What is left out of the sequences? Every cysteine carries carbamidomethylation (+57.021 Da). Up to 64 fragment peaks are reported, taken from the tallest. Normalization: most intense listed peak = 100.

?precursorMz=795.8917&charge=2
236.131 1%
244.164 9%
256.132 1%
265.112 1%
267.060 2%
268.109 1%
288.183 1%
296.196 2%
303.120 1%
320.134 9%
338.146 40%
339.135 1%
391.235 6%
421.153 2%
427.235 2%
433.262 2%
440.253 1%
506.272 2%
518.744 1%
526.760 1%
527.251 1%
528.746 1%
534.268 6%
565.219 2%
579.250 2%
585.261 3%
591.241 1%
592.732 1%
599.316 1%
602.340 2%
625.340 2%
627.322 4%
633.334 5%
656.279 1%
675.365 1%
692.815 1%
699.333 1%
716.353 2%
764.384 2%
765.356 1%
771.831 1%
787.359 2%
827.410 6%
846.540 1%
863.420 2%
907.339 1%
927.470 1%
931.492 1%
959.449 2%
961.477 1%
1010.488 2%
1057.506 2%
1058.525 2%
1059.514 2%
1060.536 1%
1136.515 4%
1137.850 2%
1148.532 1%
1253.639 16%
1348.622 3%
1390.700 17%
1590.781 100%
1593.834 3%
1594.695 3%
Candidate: AEHPVVMAMSFFPK, very high
PTMs: none
Calculated mass: 1589.7734 Da
Intensity explained: 75%
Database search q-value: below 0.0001
Protein match: Membrane alanine aminopeptidase (CCNA_01202, A0A0H3C5Y0)
Residues: 354-367
Order not shown by the fragments: A1-E2, P4-V5, A8-M9, P13-K14
Annotated peaks:
244.16	y2
391.24	y3
625.34	y5
827.41	y7
1057.51	y9
1253.64	y11
627.32	y11(2+)
1390.70	y12
338.15	b3
534.27	b5
633.33	b6
764.38	b7
527.25	b10(2+)
320.13	b3-H2O
506.27	a5
1590.78	p
296.20	int(PVV)
427.24	int(PVVM)

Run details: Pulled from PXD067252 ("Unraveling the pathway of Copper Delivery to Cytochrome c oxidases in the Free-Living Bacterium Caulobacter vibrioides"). Origin (species): Caulobacter vibrioides NA1000. Recorded for this sample: strain: NA1000; material: whole cells. The enzyme used for digestion was trypsin. The instrument in this experiment was timsTOF Pro.